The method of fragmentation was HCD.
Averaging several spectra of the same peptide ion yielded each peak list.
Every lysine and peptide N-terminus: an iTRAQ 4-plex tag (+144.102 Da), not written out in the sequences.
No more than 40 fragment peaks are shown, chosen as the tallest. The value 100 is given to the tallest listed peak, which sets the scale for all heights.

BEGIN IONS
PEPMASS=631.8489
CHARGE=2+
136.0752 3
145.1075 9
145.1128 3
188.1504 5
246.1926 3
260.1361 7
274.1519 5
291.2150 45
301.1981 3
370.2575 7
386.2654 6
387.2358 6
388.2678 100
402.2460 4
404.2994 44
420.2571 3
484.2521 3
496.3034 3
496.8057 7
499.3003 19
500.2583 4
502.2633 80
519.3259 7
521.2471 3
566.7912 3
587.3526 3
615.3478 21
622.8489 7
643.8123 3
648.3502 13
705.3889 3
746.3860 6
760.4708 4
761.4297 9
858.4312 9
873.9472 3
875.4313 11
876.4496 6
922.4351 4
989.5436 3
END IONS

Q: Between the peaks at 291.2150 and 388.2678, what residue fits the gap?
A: That is a gap of 97.0528, so it matches proline (P) (residue mass 97.0528).

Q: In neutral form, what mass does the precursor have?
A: The neutral mass is 1261.683 Da, from (m/z − 1.00728) × 2.

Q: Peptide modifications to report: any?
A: No.

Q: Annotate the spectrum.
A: [(145.1075, "tag ion"), (274.1519, "b1"), (291.2150, "y1"), (370.2575, "y2-18"), (387.2358, "b2"), (388.2678, "y2"), (484.2521, "b3-18"), (499.3003, "y3-18"), (502.2633, "b3"), (587.3526, "a4"), (615.3478, "b4"), (622.8489, "p-18^2"), (648.3502, "y4"), (746.3860, "b5"), (761.4297, "y5"), (875.4313, "b6"), (876.4496, "b6 iso1"), (989.5436, "y7")]

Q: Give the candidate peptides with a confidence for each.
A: ELDIMEPK - firm

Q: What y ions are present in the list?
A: y1, y2, y4, y5 and y7.

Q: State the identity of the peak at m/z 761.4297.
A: The ion y5 accounts for m/z 761.4297: the last 5 residues (IMEPK), charge 1+.

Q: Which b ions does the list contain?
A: b1, b2, b3, b4, b5 and b6.